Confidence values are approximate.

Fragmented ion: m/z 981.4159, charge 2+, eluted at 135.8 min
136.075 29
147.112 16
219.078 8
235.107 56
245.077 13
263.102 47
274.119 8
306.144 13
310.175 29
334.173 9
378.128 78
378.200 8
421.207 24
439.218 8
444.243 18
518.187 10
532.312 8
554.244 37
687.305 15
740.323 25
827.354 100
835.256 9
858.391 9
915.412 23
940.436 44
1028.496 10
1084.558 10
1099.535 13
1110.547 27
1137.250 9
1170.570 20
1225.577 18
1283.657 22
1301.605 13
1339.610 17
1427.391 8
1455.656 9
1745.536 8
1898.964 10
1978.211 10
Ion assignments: 147.112 (y1 +K), 310.175 (y2 +Y), 439.218 (y3 +E), 554.244 (y4 +D), 740.323 (y5 +W), 827.354 (y6 +S), 940.436 (y7 +I), 1110.547 (y9 +GL), 1225.577 (y10 +D), 1339.610 (y11 +N), 263.102 (b2 +DF), 378.128 (b3 +D), 421.207 (y3-18), 835.256 (b7-17), 235.107 (a2), 245.077 (int. DE), 274.119 (int. SW), 518.187 (int. SWDE), 136.075 (immonium Y)
Candidates:
1. DFDMNNDGLISWDEYK (prob. 99%)
Modifications: none
Theoretical neutral mass: 1960.8149 Da
Precursor error: +1.2 ppm
Matched intensity: 70%
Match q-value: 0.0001
Protein: Calumenin a (CALU, A0A671UDV4)
Species: Sparus aurata
Neutral mass: 1960.817 Da
Order not shown by the fragments: D1-F2, M4-N5, G8-L9

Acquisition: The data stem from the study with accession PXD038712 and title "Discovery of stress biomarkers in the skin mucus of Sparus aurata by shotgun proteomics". The sample was obtained from Sparus aurata. The sample: material: skin mucus; treatment: hypoxia. Protease for the digest: trypsin. Measured on Q Exactive.